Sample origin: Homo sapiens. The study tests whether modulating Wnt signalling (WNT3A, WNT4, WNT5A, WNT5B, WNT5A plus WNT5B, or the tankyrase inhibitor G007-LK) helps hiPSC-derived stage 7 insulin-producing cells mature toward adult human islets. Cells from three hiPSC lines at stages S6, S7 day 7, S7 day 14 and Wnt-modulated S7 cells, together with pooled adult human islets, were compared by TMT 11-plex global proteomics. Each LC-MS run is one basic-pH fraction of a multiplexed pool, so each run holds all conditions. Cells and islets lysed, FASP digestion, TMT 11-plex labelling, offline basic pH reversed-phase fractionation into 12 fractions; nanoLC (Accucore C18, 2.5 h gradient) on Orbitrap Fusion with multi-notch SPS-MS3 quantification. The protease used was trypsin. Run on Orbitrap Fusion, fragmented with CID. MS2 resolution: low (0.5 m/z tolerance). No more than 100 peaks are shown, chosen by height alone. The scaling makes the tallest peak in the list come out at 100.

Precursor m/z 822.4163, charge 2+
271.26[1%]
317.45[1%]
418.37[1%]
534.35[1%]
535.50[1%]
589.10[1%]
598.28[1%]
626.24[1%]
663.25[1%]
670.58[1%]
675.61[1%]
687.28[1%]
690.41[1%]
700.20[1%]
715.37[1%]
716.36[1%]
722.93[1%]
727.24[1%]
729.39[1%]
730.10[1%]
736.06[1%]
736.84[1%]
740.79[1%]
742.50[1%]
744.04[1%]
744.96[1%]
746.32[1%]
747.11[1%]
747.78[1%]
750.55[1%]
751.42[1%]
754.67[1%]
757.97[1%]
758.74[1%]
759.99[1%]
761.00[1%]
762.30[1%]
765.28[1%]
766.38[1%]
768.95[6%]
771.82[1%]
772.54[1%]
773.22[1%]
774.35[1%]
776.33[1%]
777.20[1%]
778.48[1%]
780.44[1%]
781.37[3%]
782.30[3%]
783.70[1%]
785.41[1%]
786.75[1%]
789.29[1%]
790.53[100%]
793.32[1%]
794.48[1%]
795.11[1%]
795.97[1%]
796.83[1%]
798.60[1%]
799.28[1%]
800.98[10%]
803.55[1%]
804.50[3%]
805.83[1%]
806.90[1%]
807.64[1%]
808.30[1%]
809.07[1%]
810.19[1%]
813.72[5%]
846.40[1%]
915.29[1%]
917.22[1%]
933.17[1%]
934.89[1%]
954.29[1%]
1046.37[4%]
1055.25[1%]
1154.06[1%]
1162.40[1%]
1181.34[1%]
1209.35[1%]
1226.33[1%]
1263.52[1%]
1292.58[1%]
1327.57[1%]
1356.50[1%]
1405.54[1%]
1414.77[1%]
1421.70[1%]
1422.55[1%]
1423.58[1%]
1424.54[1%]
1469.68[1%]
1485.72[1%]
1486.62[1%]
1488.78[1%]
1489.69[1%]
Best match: (+229.16)-STGNTQVEYM(+15.99)IR
Estimated confidence: low, 60%
Precursor neutral mass: 1642.818 Da
Marked peaks: 800.98 [b(6)-NH3], 1046.37 [b(8)]